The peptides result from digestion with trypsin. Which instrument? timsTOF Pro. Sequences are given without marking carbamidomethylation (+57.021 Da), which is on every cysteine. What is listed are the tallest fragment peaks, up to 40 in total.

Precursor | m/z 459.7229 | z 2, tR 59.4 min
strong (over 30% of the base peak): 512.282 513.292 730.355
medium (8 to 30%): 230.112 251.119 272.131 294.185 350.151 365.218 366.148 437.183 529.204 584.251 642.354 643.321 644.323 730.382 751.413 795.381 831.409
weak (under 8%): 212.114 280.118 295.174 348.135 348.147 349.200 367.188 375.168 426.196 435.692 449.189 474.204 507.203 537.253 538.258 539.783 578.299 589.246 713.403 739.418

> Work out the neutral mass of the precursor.
Take the m/z, subtract 1.00728, multiply what remains by 2, and you get 917.431 Da.

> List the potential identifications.
* STSMFAFK [0.99]

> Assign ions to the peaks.
y2 at 294.185; y3 at 365.218; y4 at 512.282; y5 at 643.321; y6 at 730.355; y7 at 831.409; int. SMF-H2O at 348.135; int. MFA at 350.151; int. SMF at 366.148; int. SMFA at 437.183

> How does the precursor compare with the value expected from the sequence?
Since the calculated m/z is 459.7231, the error works out to -0.5 ppm.

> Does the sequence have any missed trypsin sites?
No, none.

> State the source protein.
Protoporphyrinogen oxidase (hem14, Q10062), residues 244 to 251.